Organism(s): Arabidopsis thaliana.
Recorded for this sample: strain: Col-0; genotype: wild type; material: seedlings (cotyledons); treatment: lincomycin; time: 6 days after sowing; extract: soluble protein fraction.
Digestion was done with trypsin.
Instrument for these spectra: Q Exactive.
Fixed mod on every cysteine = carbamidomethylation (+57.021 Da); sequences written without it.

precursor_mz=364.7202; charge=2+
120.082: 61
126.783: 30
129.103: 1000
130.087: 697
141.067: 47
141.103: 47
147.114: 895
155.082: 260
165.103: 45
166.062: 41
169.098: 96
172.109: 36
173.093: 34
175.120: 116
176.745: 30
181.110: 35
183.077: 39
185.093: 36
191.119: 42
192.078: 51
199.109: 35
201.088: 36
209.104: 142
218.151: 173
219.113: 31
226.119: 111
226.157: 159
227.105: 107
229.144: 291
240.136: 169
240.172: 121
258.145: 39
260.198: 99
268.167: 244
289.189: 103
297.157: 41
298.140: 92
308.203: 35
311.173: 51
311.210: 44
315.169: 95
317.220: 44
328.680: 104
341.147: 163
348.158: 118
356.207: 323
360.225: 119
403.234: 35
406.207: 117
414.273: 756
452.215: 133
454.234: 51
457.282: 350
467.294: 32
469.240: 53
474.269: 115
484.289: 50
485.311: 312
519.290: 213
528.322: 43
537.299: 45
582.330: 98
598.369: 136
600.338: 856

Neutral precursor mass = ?
The calculation (m/z − 1.00728) × 2 returns 727.426 Da.

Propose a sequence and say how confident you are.
KDAPGLK, high

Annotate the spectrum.
m/z 129.103: y1-H2O
m/z 130.087: y1-NH3
m/z 141.103: internal AP-CO
m/z 147.114: y1
m/z 155.082: internal PG
m/z 169.098: internal AP
m/z 226.119: b2-H2O
m/z 227.105: b2-NH3
m/z 260.198: y2
m/z 268.167: internal PGL
m/z 297.157: b3-H2O
m/z 298.140: b3-NH3
m/z 315.169: b3
m/z 317.220: y3
m/z 341.147: internal DAPG
m/z 356.207: parent-NH3++
m/z 414.273: y4
m/z 452.215: b5-NH3
m/z 469.240: b5
m/z 485.311: y5
m/z 582.330: b6
m/z 600.338: y6

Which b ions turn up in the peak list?
b3, b5 and b6.